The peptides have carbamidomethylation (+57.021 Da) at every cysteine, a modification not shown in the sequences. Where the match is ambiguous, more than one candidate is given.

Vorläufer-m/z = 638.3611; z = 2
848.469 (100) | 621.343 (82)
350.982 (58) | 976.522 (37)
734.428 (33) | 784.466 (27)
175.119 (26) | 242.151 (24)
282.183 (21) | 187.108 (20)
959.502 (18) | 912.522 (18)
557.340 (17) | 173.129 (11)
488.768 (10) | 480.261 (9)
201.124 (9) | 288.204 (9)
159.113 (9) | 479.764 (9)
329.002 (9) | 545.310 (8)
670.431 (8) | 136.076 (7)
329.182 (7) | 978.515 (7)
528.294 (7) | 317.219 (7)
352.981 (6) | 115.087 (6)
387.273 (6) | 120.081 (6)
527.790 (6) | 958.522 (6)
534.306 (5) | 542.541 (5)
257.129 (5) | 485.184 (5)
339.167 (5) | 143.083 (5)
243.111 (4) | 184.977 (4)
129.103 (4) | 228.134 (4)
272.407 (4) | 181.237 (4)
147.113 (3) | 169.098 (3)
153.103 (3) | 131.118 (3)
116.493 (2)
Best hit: VSLQNLSM[Oxidation]VLR
Confidence: very high, 99%
Chemical formula: C54H98N16O17S
Bonds covered: 9 of 10
Protein match: Tetratricopeptide repeat protein 5 (TTC5, Q8N0Z6)
Protein positions: 137-147
Organism: Homo sapiens
Neutral mass: 1274.708 Da
Stretches of unproven order: V1-S2
Interpreted peaks: 175.119 = y1, 288.204 = y2, 387.273 = y3, 534.306 = y4, 621.343 = y5, 734.428 = y6, 848.469 = y7, 976.522 = y8, 488.768 = y8(2+), 545.310 = y9(2+), 187.108 = b2, 557.340 = y5-CH4SO, 670.431 = y6-CH4SO, 784.466 = y7-CH4SO, 912.522 = y8-CH4SO, 958.522 = y8-H2O, 959.502 = y8-NH3, 479.764 = y8-H2O(2+), 169.098 = b2-H2O, 282.183 = b3-H2O, 159.113 = a2, 173.129 = internal-SL-CO, 201.124 = internal-SL, 228.134 = internal-NL, 242.151 = internal-LQ, 243.111 = internal-QN, 329.182 = internal-SLQ, 480.261 = y8-H2O(2+)+i

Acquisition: Species of origin: Homo sapiens. The peptides come from proteins digested with trypsin. Fragmentation: HCD.